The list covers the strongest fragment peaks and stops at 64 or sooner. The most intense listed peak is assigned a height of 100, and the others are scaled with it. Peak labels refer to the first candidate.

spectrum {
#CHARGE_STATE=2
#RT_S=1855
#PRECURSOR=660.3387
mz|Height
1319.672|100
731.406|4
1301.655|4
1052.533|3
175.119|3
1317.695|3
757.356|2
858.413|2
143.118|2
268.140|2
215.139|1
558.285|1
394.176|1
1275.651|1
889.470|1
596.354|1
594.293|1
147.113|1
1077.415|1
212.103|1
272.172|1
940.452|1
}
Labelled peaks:
175.119: y1
731.406: y7
889.470: y9
1052.533: y10
268.140: b2
757.356: b7
858.413: b8
1319.672: precursor
Proposed peptide: (pyro)-QRYSAPATLSSR
Probability: 90%
Modified residues: cyclisation to pyroglutamate on the N-terminus | Calculated mass: 1318.6630 Da | Intensity explained: 85% | Backbone bonds with an ion: 6 of 11 | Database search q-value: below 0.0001 | Protein match: PDZ and LIM domain protein 2 (PDLIM2, Q96JY6) | Position in protein: 340-351 | Organism: Homo sapiens | Residues the ladder does not order: Q1-R2, S4-A5, P6-A7, L9-S11

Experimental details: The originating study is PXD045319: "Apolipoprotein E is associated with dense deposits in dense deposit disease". Species sampled: Homo sapiens. FFPE kidney sections; glomeruli laser-microdissected, heat-extracted in Tris/zwittergent, reduced (TCEP), alkylated, trypsin/LysC digested; nanoLC C18 80-min gradient, DDA on Orbitrap Exploris 480 or Q Exactive HF. Conditions of this sample: material: laser-microdissected glomeruli (FFPE kidney biopsy); clinical group: C3 glomerulonephritis. Protein cleavage by trypsin.